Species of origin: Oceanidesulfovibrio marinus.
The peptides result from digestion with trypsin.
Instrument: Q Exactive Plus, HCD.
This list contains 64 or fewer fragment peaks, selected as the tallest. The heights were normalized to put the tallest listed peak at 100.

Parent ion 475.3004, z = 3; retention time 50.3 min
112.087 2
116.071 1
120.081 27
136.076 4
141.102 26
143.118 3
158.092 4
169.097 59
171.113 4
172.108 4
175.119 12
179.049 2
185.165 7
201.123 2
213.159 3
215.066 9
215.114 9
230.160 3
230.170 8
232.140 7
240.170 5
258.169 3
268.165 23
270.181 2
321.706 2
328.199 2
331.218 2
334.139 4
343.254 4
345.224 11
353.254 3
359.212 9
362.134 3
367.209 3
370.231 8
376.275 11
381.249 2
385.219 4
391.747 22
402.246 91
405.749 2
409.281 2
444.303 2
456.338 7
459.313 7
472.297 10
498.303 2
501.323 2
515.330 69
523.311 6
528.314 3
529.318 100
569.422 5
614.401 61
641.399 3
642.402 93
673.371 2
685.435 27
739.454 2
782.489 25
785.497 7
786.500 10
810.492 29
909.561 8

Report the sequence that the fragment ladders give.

The precursor is at m/z 475.3004, its charge is 3+, and its neutral mass is 1422.879 Da.

We read the y series from the C-terminus, starting from water plus a proton (19.018):
y1 175.119: +156.101 = R
y2 232.140: +57.021 = G
y3 345.224: +113.084 = L/I
y4 402.246: +57.022 = G
y5 515.330: +113.084 = L/I
y6 614.401: +99.071 = V
y7 685.435: +71.034 = A
y8 782.489: +97.054 = P
Step from the final y ion to the whole peptide (MH+): 641.40 = a stretch that the mass alone does not identify

With a proton (1.007) as the starting point, the b ladder from the N-terminus reads:
b1 359.212: +358.205 = E with the terminal +229.16
b2 472.297: +113.085 = L/I
b3 529.318: +57.021 = G
b4 642.402: +113.084 = L/I
b5 739.454: +97.052 = P
b6 810.492: +71.038 = A
b7 909.561: +99.069 = V

The assignment is (tmt)-ELGIPAVIGIGR, and calculation gives its mass as 1422.876 Da. The mass differences alone cannot distinguish L from I.

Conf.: high
Assigned peaks: 112.087 is imm(R-NH3) | 141.102 is int PA-CO | 143.118 is int LG-CO | 158.092 is y1-NH3 | 169.097 is int PA | 171.113 is int LG | 175.119 is y1 | 185.165 is int VI-CO | 213.159 is int VI | 215.114 is y2-NH3 | 230.170 is tag ion | 232.140 is y2 | 258.169 is y5²⁺ | 268.165 is int GIP | 270.181 is int VIG | 328.199 is y3-NH3 | 331.218 is a1 | 345.224 is y3 | 359.212 is b1 | 381.249 is int LGIP | 385.219 is y4-NH3 | 391.747 is y8²⁺ | 402.246 is y4 | 444.303 is a2 | 472.297 is b2 | 498.303 is y5-NH3 | 501.323 is a3 | 515.330 is y5 | 529.318 is b3 | 614.401 is y6 | 642.402 is b4 | 685.435 is y7 | 739.454 is b5 | 782.489 is y8 | 810.492 is b6 | 909.561 is b7